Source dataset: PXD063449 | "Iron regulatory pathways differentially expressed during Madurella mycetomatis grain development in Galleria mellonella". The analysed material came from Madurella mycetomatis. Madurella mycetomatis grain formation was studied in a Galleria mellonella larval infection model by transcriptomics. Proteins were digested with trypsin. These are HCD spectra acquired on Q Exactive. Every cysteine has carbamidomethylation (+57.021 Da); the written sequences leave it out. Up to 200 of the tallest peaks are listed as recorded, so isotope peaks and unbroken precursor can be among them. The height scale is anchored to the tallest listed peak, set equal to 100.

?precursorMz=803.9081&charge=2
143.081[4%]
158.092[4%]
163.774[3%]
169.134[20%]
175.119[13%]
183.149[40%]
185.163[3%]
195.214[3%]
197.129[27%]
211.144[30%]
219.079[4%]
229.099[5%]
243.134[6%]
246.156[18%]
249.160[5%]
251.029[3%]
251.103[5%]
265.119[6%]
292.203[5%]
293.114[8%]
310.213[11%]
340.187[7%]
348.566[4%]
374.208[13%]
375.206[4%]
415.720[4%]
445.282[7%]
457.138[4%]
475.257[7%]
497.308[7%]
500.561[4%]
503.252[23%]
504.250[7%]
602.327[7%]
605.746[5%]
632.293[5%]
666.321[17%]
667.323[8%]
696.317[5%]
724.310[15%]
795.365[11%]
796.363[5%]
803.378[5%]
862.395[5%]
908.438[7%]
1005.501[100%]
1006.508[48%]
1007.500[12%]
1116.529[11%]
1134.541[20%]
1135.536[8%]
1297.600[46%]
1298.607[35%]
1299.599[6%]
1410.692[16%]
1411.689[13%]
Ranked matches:
1. VPIYEPLEYGAEAR - confident, 99%
Mods: none | Elemental formula: C74H111N17O23 | Monoisotopic mass: 1605.8039 Da | Precursor error: -1.4 ppm | Share of listed intensity explained: 82% | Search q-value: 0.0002 | Source protein: Next to BRCA1 gene 1 protein (MMYC01_202256, A0A175WAK3) | Position in protein: 434-447 | Species: Madurella mycetomatis | Specificity: one end was not made by the enzyme | Order not shown by the fragments: V1-P2, G10-E12
Interpreted peaks:
158.092: y1-NH3
169.134: a2
175.119: y1
183.149: internal PI-CO
197.129: b2
211.144: internal PI
243.134: internal LE
246.156: y2
265.119: internal YE-CO
292.203: b3-H2O
293.114: internal YE
310.213: b3
340.187: internal EPL
374.208: internal PIY
503.252: y5
504.250: y5 M+1
602.327: b5
666.321: y6
667.323: y6 M+1
795.365: y7
796.363: y7 M+1
908.438: y8
1005.501: y9
1006.508: y9 M+1
1116.529: y10-H2O
1134.541: y10
1135.536: y10 M+1
1297.600: y11
1298.607: y11 M+1
1410.692: y12
1411.689: y12 M+1